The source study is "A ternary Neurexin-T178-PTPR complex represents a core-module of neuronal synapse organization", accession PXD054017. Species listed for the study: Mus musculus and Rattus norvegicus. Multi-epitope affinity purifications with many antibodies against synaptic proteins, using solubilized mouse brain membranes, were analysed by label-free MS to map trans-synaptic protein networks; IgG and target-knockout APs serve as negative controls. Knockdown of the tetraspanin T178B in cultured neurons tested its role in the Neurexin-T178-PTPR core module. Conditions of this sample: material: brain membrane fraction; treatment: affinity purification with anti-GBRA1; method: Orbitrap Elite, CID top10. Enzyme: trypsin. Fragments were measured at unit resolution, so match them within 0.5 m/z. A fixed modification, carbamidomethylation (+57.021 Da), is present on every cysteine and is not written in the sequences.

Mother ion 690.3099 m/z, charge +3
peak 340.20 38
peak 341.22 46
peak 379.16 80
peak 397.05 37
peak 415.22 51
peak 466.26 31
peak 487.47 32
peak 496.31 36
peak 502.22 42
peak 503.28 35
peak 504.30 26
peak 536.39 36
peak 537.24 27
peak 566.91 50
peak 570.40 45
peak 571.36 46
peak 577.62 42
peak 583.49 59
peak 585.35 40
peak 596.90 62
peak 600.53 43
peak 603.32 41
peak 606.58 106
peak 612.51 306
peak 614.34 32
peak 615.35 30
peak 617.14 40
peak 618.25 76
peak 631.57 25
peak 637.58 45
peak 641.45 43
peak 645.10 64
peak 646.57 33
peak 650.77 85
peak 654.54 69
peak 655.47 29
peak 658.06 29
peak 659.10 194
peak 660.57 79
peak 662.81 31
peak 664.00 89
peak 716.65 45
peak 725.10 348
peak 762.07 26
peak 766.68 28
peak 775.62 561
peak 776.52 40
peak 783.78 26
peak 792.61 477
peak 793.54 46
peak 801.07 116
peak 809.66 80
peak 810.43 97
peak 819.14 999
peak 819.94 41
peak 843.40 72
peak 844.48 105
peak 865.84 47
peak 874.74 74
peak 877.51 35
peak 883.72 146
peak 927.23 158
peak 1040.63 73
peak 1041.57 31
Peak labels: no ion series assigned
Best match: unidentified
Precursor neutral mass: 2067.908 Da